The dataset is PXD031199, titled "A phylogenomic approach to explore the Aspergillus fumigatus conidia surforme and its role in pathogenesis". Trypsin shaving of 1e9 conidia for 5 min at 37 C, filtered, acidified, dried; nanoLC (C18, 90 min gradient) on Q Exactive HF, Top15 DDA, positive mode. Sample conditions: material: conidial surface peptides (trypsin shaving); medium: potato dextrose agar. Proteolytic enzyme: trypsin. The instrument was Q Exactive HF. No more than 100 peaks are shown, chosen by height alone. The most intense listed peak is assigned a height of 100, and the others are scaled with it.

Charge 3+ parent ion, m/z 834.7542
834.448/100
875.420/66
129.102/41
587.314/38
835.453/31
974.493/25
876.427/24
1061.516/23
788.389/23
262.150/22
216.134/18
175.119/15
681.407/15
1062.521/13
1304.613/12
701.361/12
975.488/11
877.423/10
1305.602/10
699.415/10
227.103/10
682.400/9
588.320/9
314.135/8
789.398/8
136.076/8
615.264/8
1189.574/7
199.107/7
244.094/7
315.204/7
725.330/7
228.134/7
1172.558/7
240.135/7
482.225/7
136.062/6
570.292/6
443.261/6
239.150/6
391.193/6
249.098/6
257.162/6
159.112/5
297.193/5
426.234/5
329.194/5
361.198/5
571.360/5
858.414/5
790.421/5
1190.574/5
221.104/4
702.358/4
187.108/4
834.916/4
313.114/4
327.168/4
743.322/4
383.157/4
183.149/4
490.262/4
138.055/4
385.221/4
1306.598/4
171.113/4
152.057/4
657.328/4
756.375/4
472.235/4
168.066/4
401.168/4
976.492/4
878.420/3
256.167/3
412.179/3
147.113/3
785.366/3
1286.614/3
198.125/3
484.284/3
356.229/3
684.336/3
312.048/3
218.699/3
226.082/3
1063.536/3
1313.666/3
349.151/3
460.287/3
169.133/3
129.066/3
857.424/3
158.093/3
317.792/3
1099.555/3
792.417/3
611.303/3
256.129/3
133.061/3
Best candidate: SKVQKQPESSVDQSVSSNPVESR [very high]
PTMs: none
Molecular formula: C102H172N32O41
Share of listed intensity explained: 60%
Cleavages seen: 18 of 22
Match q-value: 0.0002
Precursor neutral mass: 2501.241 Da
Marked peaks: 175.119 is y1 | 262.150 is y2 | 391.193 is y3 | 490.262 is y4 | 587.314 is y5 | 701.361 is y6 | 788.389 is y7 | 875.420 is y8 | 974.493 is y9 | 1061.516 is y10 | 1189.574 is y11 | 1304.613 is y12 | 216.134 is b2 | 315.204 is b3 | 443.261 is b4 | 571.360 is b5 | 699.415 is b6 | 1099.555 is b10 | 1313.666 is b12 | 657.328 is b12 2+ | 158.093 is y1-NH3 | 570.292 is y5-NH3 | 684.336 is y6-NH3 | 857.424 is y8-H2O | 1172.558 is y11-NH3 | 1286.614 is y12-H2O | 198.125 is b2-H2O | 199.107 is b2-NH3 | 297.193 is b3-H2O | 426.234 is b4-NH3 | 681.407 is b6-H2O | 682.400 is b6-NH3 | 756.375 is b14-NH3 2+ | 159.112 is int(SV-CO) | 187.108 is int(SV) | 227.103 is int(PE) | 228.134 is int(VQ) | 244.094 is int(DQ) | 257.162 is int(QK) | 314.135 is int(PES) | 356.229 is int(KVQ) | 385.221 is int(QKQ) | 401.168 is int(PESS) | 484.284 is int(VQKQ) | 615.264 is int(PESSVD) | 588.320 is y5 isotope | 789.398 is y7 isotope | 876.427 is y8 isotope | 877.423 is y8 2nd isotope | 878.420 is y8 3rd isotope | 975.488 is y9 isotope | 976.492 is y9 2nd isotope | 1062.521 is y10 isotope | 1190.574 is y11 isotope